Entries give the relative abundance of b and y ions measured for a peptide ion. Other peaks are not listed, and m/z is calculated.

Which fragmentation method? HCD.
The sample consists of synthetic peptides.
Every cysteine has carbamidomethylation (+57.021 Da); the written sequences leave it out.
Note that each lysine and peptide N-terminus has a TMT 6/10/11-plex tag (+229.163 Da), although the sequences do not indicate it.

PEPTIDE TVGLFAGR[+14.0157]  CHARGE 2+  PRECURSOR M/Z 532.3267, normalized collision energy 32
189.135[970] y1
246.156[50] y2
317.193[140] y3
331.218[930] b1
430.286[500] b2
464.262[240] y4
487.308[340] b3
577.346[100] y5
600.392[1000] b4
634.367[920] y6
733.436[770] y7
747.460[770] b5
818.497[600] b6
875.519[780] b7

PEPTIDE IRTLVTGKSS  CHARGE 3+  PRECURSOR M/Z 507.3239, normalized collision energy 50
106.050[113] y1
193.082[127] y2
250.181[423] b2(2+)
300.705[239] b3(2+)
343.254[1000] b1
357.247[155] b4(2+)
406.781[56] b5(2+)
485.816[70] b7(2+)
499.355[127] b2
550.340[169] y3
589.359[28] y9(2+)
600.403[56] b3
607.361[451] y4
708.409[423] y5
713.487[127] b4
807.477[70] y6
812.556[42] b5
913.603[42] b6
970.625[169] b7
1021.609[28] y8

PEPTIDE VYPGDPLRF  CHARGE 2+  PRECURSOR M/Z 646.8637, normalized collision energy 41
322.187[30] y2
329.239[380] b1
435.271[10] y3
492.302[300] b2
532.324[1000] y4
646.376[50] b4
761.403[460] b5
801.425[50] y7
964.489[40] y8
971.540[10] b7

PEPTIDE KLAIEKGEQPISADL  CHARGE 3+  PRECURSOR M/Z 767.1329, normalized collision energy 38
132.102[212] y1
247.129[545] y2
294.218[182] b1(2+)
350.760[182] b2(2+)
386.278[455] b3(2+)
405.198[30] y4
442.820[151] b4(2+)
507.342[151] b5(2+)
587.428[182] b1
615.335[91] y6
685.971[151] b6(2+)
700.512[61] b2
714.481[121] b7(2+)
771.549[91] b3
779.003[727] b8(2+)
843.032[1000] b9(2+)
884.633[61] b4
891.558[91] b10(2+)
948.100[91] b11(2+)
991.616[30] b12(2+)
1013.676[61] b5
1084.648[61] b14(2+)

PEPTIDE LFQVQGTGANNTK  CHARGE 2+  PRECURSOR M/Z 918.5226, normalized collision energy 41
343.254[960] b1
376.276[370] y1
477.323[230] y2
490.323[720] b2
591.366[200] y3
618.381[1000] b3
705.409[120] y4
717.450[260] b4
776.446[60] y5
833.468[120] y6
845.508[140] b5
902.530[70] b6
934.516[50] y7
991.537[130] y8
1003.577[30] b7
1060.599[40] b8
1119.596[50] y9
1131.636[20] b9
1218.664[30] y10
1245.679[20] b10
1359.722[10] b11